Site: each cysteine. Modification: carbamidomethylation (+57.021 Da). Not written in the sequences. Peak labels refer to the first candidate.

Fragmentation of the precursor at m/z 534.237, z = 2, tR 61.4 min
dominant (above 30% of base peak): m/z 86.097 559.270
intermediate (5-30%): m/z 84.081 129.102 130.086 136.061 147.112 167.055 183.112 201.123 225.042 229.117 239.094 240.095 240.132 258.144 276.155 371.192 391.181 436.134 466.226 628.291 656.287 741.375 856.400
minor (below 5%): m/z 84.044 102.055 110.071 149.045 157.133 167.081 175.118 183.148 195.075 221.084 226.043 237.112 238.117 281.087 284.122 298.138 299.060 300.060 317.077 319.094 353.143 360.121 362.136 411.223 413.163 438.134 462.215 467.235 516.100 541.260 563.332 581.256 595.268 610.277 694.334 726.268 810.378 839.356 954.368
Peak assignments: 84.044 is immonium E-H2O; 84.081 is immonium K-NH3; 86.097 is immonium L/I; 102.055 is immonium E; 129.102 is y1-H2O; 130.086 is y1-NH3; 147.112 is y1; 201.123 is a2; 229.117 is b2; 258.144 is y2-H2O; 276.155 is y2; 281.087 is internal-LS(ph); 284.122 is internal-PAD; 371.192 is y7-H3PO4^2; 391.181 is y3; 411.223 is b4-H3PO4; 413.163 is internal-PADE; 462.215 is y4; 541.260 is y5-H2O; 559.270 is y5; 628.291 is y6-H3PO4; 694.334 is b7-H3PO4; 726.268 is y6; 741.375 is y7-H3PO4; 839.356 is y7; 856.400 is y8-H3PO4
Assignment: LDLS(ph)PADEK
Est. probability: 99%
PTMs: phosphorylation on S4
Monoisotopic mass: 1066.4584 Da
Cleavages seen: 7 of 8
Measured neutral mass: 1066.459 Da

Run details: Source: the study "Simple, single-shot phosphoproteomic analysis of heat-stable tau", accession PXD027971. Organisms in this study: Macaca mulatta and Rattus norvegicus. Sample details: material: dorsolateral prefrontal cortex; time: 28.6 years of age; age group: aged; extract: heat-stable fraction, TiO2 phosphopeptide enrichment. Proteins were digested with trypsin. MS used: Q Exactive.